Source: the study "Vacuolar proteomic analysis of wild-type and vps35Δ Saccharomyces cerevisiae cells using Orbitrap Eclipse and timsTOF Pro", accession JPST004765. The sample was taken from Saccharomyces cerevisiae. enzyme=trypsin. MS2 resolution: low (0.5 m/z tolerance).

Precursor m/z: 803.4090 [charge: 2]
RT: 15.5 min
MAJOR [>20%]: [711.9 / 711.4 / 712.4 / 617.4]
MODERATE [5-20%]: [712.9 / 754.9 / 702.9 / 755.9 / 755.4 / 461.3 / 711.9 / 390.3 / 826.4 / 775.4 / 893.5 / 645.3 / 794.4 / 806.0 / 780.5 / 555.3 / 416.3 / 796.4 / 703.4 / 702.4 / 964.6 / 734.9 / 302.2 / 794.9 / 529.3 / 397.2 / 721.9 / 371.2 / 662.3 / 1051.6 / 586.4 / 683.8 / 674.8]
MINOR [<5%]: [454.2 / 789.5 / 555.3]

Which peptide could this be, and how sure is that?
PSPDGTSALYGVAGSVK
Chance of being right: 0.99
Also possible: n/a

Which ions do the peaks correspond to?
y(4) = 390.3 | b(4) = 397.2 | b(5) = 454.2 | y(5) = 461.3 | b(6) = 555.3 | y(7) = 617.4 | y(15)(2+) = 711.4 | y(16)(2+) = 754.9 | y(8) = 780.5 | parent-18(2+) = 794.4 | b(9) = 826.4 | y(9) = 893.5 | y(10) = 964.6 | y(11) = 1051.6

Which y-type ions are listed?
y4, y5, y7, y8, y9, y10, y11, y15 and y16.

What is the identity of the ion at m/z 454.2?
Ion b(5) is the peak at m/z 454.2: the first 5 residues (PSPDG), charge 1+.

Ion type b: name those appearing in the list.
b4, b5, b6 and b9.

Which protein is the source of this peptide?
Sphingosine-1-phosphate lyase (DPL1, Q05567), residues 545 to 561.